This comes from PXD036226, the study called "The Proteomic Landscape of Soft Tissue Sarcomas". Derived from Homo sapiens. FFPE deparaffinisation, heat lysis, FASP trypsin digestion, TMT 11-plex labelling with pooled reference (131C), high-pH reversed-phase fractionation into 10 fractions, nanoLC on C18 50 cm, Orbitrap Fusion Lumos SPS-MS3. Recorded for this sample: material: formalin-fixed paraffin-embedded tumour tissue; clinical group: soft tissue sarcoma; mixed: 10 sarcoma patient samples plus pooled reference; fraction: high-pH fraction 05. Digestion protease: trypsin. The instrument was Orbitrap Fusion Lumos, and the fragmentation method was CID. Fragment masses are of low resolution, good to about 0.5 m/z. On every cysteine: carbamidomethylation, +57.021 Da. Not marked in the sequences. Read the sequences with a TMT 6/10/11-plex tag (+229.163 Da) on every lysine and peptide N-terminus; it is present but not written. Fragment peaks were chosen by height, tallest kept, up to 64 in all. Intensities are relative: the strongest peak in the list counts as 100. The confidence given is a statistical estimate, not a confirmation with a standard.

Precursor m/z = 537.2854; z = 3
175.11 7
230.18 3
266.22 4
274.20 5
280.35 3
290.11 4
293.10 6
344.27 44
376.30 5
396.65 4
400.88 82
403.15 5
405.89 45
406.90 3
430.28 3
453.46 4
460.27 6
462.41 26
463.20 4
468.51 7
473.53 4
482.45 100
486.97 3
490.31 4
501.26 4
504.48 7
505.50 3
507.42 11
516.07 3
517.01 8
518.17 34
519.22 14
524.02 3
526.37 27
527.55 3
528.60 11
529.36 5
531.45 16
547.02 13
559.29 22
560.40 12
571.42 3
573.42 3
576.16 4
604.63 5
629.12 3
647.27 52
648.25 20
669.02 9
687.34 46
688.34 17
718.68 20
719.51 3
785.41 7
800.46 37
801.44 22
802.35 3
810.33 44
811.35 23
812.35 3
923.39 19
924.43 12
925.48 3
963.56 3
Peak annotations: b6^2 (482.45); b5^2 (400.88); y5 (647.27); b4 (687.34); y6^2 (405.89); y6 (810.33); b4^2 (344.27); b5 (800.46); y4 (518.17); y8^2 (526.37); y7^2 (462.41); y6+i (811.35); b5+i (801.44); b3 (559.29); y5+i (648.25); b10^2 (718.68); y7 (923.39); b4+i (688.34); y4+i (519.22); b7^2 (547.02); y7+i (924.43); b9^2 (669.02); y1 (175.11); b2 (460.27); y2 (274.20); y3 (403.15); b6 (963.56)
Rank 1: ETVQLYEDEVR, probability 0.99
Elemental formula: C67[13C]4H113N16[15N]O25; Monoisotopic mass: 1608.8198 Da; Mass error: +9.0 ppm; Explained intensity: 80%; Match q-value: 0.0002; From protein: Synemin (SYNM, O15061); Residues: 197-207; Organism: Homo sapiens; Observed mass: 1608.834 Da